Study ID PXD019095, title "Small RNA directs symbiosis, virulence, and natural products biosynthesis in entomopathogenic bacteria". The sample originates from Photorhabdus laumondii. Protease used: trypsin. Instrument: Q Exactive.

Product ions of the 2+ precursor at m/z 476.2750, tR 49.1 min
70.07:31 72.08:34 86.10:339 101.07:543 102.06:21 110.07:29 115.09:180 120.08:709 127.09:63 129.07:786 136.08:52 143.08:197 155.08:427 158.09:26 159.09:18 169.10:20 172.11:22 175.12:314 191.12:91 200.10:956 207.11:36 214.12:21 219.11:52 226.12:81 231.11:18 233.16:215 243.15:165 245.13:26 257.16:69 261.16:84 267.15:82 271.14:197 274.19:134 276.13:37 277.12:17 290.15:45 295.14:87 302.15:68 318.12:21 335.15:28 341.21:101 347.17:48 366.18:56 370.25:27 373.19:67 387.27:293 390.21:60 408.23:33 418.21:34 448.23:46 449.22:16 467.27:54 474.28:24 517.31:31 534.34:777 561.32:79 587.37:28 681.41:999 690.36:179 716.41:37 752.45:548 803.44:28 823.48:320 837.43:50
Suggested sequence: GAAAFFIVR - 99%
PTMs: none; Elemental formula: C46H70N12O10; Calculated monoisotopic mass: 950.5338 Da; Error: +1.7 ppm; Explained intensity: 84%; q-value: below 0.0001; Protein's organism: Photorhabdus laumondii; Neutral mass: 950.535 Da
Labelled peaks:
- V immonium, 72.08
- L/I immonium, 86.10
- a2, 101.07
- internal AA-CO, 115.09
- F immonium, 120.08
- b2, 129.07
- internal AA, 143.08
- y1-NH3, 158.09
- a3, 172.11
- y1, 175.12
- internal AF-CO, 191.12
- b3, 200.10
- internal AAA, 214.12
- internal AF, 219.11
- internal FI-CO, 233.16
- a4, 243.15
- y2-NH3, 257.16
- internal FI, 261.16
- internal FF-CO, 267.15
- b4, 271.14
- y2, 274.19
- internal AAF, 290.15
- internal FF, 295.14
- y5^2+, 341.21
- internal AFF, 366.18
- y3-NH3, 370.25
- y3, 387.27
- a5, 390.21
- internal FFI, 408.23
- b5, 418.21
- p-H2O^2+, 467.27
- y4-NH3, 517.31
- y4, 534.34
- y5, 681.41
- y6, 752.45
- y7, 823.48